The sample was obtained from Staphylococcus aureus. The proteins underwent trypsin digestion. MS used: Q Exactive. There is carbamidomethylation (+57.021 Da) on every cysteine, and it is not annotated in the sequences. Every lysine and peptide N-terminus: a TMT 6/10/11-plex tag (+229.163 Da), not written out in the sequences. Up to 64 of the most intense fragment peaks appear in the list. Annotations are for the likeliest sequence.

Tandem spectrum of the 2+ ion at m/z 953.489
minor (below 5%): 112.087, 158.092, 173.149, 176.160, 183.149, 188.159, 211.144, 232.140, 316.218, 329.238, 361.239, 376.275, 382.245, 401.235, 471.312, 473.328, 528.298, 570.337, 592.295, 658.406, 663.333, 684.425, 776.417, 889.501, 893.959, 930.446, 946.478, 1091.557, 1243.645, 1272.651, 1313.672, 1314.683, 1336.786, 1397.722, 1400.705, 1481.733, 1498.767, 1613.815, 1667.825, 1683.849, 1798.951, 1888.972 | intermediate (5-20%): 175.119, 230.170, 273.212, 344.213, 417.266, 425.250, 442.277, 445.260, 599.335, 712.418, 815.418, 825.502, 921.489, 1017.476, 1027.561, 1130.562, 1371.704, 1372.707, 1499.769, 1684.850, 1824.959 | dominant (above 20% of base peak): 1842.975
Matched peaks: imm(R-NH3) at 112.09; y1-NH3 at 158.09; y1 at 175.12; cleaved tag at 230.17; y2 at 232.14; a1 at 316.22; b1 at 344.21; a2 at 417.27; y4-NH3 at 425.25; y4 at 442.28; b2 at 445.26; b3-CH4SO at 528.30; y5 at 570.34; b3 at 592.30; b4-CH4SO at 599.34; b4 at 663.33; b5-CH4SO at 712.42; b5 at 776.42; y7 at 815.42; b6-CH4SO at 825.50; b6 at 889.50; prec-CH4SO^2 at 921.49; y8 at 930.45; y9 at 1017.48; b8-CH4SO at 1027.56; b8 at 1091.56; y10 at 1130.56; y11 at 1243.65; b10-CH4SO at 1272.65; y12 at 1314.68; y13-CH4SO at 1397.72; b11-CH4SO at 1400.71; y14-CH4SO at 1498.77
Assignment: NTM(ox)AIISDMNQPLGR, 99%
Chemical formula: C76[13C]4H137N22[15N]O26S2 | Calculated monoisotopic mass: 1904.9651 Da | From protein: Pyrimidine-nucleoside phosphorylase (pdp, Q99SC3) | Order taken from the database: M9-N10, P12-L13